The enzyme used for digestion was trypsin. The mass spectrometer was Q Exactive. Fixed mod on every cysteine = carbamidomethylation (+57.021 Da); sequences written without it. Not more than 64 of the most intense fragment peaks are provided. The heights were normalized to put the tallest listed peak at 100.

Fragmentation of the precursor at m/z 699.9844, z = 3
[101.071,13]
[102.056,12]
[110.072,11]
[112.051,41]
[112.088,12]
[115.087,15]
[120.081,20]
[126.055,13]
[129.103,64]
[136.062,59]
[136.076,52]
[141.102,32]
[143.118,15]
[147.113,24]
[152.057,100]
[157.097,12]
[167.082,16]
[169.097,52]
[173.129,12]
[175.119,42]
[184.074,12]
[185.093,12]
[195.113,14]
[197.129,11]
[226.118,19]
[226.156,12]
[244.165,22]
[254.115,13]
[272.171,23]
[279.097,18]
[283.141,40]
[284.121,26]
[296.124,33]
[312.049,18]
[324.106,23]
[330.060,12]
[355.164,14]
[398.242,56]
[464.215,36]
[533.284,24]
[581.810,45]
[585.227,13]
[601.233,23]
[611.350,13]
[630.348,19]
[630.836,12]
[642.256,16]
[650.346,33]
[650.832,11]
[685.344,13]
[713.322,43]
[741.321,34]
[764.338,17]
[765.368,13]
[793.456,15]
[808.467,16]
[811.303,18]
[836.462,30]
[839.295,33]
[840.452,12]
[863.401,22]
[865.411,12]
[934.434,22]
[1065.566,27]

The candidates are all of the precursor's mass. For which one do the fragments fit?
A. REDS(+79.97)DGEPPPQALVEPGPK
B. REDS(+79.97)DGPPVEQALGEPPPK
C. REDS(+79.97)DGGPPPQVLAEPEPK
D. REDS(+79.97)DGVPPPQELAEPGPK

D, peptide REDS(+79.97)DGVPPPQELAEPGPK. Compare the matched b and y ions: 3 for A, 5 for B, 2 for C and 8 for D.

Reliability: 0.99
Assigned peaks: y1+ at 147.113; y2+ at 244.165; y4+ at 398.242; y8+ at 840.452; y10+ at 1065.566; y10++ at 533.284; y11++ at 581.810; b7+ at 839.295; y1-H2O+ at 129.103; y2-H2O+ at 226.156; b5-H3PO4+ at 585.227; b6-H3PO4+ at 642.256; b7-H3PO4+ at 741.321; a7+ at 811.303; imm. Q at 101.071; imm. E at 102.056; imm. R-NH3 at 112.088